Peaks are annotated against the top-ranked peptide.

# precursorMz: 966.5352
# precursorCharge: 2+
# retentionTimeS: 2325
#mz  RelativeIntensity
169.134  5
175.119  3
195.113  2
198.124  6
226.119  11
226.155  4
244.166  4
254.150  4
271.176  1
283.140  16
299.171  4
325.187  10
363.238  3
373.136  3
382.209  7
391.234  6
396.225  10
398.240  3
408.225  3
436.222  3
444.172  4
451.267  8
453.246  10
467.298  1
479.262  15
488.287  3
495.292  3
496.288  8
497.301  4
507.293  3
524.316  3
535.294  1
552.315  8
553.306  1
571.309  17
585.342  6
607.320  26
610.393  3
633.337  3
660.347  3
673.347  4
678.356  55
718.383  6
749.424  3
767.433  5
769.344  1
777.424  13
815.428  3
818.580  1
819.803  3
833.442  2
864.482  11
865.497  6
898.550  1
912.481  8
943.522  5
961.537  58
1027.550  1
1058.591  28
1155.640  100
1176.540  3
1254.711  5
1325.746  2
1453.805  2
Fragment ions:
244.166 y2
571.309 y5
767.433 y7
864.482 y8
961.537 y9
1058.591 y10
1155.640 y11
1254.711 y12
1325.746 y13
1453.805 y14
226.119 b2
283.140 b3
479.262 b5
607.320 b6
678.356 b7
777.424 b8
226.155 y2-H2O
749.424 y7-H2O
943.522 y9-H2O
660.347 b7-H2O
198.124 a2
451.267 a5
195.113 internal-PP
254.150 internal-GPV
299.171 internal-VQA
325.187 internal-PVQ
382.209 internal-GPVQ
391.234 internal-VPPP
396.225 internal-PVQA
398.240 internal-VQAV
488.287 internal-PPPPV
495.292 internal-PVQAV
585.342 internal-PPPPPV
Proposed peptide: (+57.02)-PAGPVQAVPPPPPVPTEPK
Probability correct: 75%

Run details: Species: Homo sapiens. Experimental condition: strain: HEK293T; material: cells; treatment: paclitaxel (mitotic arrest); time: mitosis; medium: DMEM with 10% fetal bovine serum; extract: anti-FLAG immunoprecipitation, in-gel digest. For digestion, trypsin was used. Mass spectrometer Q Exactive HF, fragmentation HCD.